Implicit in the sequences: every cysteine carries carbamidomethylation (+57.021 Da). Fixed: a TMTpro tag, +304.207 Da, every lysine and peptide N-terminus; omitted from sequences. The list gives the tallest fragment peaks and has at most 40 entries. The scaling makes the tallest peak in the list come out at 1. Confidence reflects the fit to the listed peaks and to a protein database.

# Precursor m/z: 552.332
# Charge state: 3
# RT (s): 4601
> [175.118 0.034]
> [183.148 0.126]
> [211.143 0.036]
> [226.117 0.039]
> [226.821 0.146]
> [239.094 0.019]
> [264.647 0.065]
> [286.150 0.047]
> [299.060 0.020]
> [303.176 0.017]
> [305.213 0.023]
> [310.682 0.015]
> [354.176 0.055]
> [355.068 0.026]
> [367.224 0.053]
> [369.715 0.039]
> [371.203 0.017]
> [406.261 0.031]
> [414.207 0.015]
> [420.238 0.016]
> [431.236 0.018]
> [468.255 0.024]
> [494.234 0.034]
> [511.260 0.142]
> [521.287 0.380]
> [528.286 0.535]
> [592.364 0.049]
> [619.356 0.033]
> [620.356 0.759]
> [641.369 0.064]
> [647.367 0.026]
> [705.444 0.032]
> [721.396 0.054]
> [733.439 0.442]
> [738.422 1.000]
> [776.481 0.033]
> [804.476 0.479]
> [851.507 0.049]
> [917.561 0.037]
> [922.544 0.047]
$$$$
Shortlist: {"TDVLALPLPQQR": "99%"}
Formula: C68[13C]7H128N18[15N]2O21 | Share of listed intensity explained: 92% | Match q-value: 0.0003 | Measured neutral mass: 1653.974 Da | Residues the ladder does not order: none
Peaks accounted for:
| m/z | ion |
|---|---|
| 175.118 | y1 |
| 303.176 | y2 |
| 431.236 | y3 |
| 528.286 | y4 |
| 264.647 | y4^2 |
| 641.369 | y5 |
| 738.422 | y6 |
| 369.715 | y6^2 |
| 851.507 | y7 |
| 922.544 | y8 |
| 406.261 | b1 |
| 521.287 | b2 |
| 620.356 | b3 |
| 733.439 | b4 |
| 804.476 | b5 |
| 917.561 | b6 |
| 286.150 | y2-NH3 |
| 414.207 | y3-NH3 |
| 511.260 | y4-NH3 |
| 721.396 | y6-NH3 |
| 592.364 | a3 |
| 705.444 | a4 |
| 776.481 | a5 |
| 183.148 | LP-CO internal |
| 211.143 | LP internal |
| 226.117 | PQ internal |
| 354.176 | PQQ internal |
| 305.213 | whole tag |

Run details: The proteins were cleaved with trypsin. For these measurements the instrument was Orbitrap Fusion Lumos.